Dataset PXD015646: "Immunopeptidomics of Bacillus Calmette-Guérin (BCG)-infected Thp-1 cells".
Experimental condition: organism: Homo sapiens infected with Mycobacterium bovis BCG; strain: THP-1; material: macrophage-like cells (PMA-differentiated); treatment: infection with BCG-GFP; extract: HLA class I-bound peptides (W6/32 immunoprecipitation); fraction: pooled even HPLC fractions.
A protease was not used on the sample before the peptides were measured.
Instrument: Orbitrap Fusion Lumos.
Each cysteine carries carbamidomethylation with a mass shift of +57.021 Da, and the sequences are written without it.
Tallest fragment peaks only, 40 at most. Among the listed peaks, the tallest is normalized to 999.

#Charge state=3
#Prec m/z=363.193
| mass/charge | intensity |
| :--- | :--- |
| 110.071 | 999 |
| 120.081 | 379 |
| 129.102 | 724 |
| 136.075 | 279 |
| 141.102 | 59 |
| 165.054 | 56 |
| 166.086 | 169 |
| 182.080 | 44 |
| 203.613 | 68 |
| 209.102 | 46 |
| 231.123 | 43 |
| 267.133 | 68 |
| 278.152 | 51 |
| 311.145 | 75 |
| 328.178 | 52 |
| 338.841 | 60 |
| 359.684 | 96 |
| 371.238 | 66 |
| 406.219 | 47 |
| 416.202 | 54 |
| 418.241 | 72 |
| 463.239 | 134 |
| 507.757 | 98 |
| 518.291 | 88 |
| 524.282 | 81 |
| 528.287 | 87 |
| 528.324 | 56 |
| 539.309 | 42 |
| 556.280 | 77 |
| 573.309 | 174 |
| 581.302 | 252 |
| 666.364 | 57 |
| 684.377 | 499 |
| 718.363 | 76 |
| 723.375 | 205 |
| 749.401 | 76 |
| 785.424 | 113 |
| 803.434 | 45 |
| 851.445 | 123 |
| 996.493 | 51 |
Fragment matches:
  166.09 y1
  267.13 y2
  803.43 b7-18
  556.28 int PRTNS
  684.38 int PRTNSK
  110.07 immonium H
  120.08 immonium F
Best candidate: HPRTNSKTF, very likely
Bond coverage: 2 of 8
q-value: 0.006
Order not shown by the fragments: H1-K7